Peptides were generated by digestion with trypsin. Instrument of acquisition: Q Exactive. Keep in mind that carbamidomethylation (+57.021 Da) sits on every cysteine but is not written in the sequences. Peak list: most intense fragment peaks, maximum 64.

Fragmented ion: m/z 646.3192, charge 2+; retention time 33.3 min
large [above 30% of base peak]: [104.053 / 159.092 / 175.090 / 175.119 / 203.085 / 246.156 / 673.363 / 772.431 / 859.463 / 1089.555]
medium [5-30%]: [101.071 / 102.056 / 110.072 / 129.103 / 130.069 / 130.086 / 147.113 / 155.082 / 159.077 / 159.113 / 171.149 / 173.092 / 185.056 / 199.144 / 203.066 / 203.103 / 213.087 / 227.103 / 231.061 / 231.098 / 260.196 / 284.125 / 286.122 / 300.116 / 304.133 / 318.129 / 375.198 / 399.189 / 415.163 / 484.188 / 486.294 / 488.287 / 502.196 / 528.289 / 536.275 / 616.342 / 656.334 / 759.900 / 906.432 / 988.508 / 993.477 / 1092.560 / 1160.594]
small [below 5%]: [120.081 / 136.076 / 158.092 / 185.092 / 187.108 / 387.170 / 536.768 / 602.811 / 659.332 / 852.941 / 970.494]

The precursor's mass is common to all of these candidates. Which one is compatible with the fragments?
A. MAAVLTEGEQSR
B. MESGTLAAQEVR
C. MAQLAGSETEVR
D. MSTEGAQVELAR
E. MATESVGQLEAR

Option: E; peptide: MATESVGQLEAR.

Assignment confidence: confident
Peak assignments: 101.071 = Q immonium, 102.056 = E immonium, 104.053 = M immonium, 155.082 = int. AT-H2O, 158.092 = y1-NH3, 159.113 = int. SV-CO, 173.092 = int. AT, 175.090 = a2, 175.119 = y1, 187.108 = int. SV, 203.085 = b2, 203.103 = int. TE-CO, 213.087 = int. TE-H2O, 231.098 = int. TE, 246.156 = y2, 286.122 = b3-H2O, 304.133 = b3, 318.129 = int. TES, 375.198 = y3, 415.163 = b4-H2O, 488.287 = y4, 502.196 = b5-H2O, 536.275 = y10-H2O^2, 536.768 = y10-NH3^2, 616.342 = y5, 656.334 = y6-NH3, 673.363 = y6, 772.431 = y7, 859.463 = y8, 970.494 = y9-H2O, 988.508 = y9, 1089.555 = y10, 1160.594 = y11